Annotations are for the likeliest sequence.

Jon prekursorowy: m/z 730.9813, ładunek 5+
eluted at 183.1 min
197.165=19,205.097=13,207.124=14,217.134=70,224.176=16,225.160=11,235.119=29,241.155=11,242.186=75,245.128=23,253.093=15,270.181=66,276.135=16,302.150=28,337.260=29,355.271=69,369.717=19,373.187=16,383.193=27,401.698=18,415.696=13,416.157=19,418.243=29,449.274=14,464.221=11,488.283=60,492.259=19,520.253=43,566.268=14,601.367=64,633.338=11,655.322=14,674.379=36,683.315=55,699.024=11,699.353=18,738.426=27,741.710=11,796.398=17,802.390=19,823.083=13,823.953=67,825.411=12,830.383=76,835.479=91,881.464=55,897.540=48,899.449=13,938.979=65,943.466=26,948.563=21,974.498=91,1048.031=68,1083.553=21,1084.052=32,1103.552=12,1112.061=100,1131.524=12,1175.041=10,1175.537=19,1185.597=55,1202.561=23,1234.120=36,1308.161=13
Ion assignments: 488.283 (y4), 601.367 (y5), 738.426 (y6), 369.717 (y6²⁺), 835.479 (y7), 418.243 (y7²⁺), 948.563 (y8), 674.379 (y11²⁺), 823.953 (y14²⁺), 881.464 (y15²⁺), 938.979 (y16²⁺), 974.498 (y17²⁺), 1048.031 (y18²⁺), 699.024 (y18³⁺), 1083.553 (y19²⁺), 1112.061 (y20²⁺), 741.710 (y20³⁺), 1185.597 (y21²⁺), 1234.120 (y22²⁺), 823.083 (y22³⁺), 242.186 (b2), 355.271 (b3), 1103.552 (y20-NH3²⁺), 224.176 (b2-H2O), 225.160 (b2-NH3), 337.260 (b3-H2O), 205.097 (internal FG), 207.124 (internal PH-CO), 217.134 (internal FP-CO), 235.119 (internal PH), 245.128 (internal FP), 253.093 (internal DH), 276.135 (internal FGA), 302.150 (internal PFG), 373.187 (internal PFGA), 383.193 (internal PGID), 416.157 (internal DHY), 520.253 (internal PGIDH), 683.315 (internal PGIDHY), 699.353 (y18³⁺+i), 1084.052 (y19²⁺+i)
Ranking:
- LKLPGIDHYFPFGAFADDALDRNELPHIALER	99%
Elemental formula: C169H252N44O47
Calculated monoisotopic mass: 3649.8682 Da
Precursor error: +0.5 ppm
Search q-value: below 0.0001
Organism: Chlorobaculum tepidum
Measured neutral mass: 3649.870 Da

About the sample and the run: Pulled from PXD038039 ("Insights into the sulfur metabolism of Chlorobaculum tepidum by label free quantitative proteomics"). Material from Chlorobaculum tepidum TLS was analysed. The sample: material: whole cell lysate; time: 20 hours post incubation. The peptides result from digestion with trypsin. Peptides were fragmented with HCD.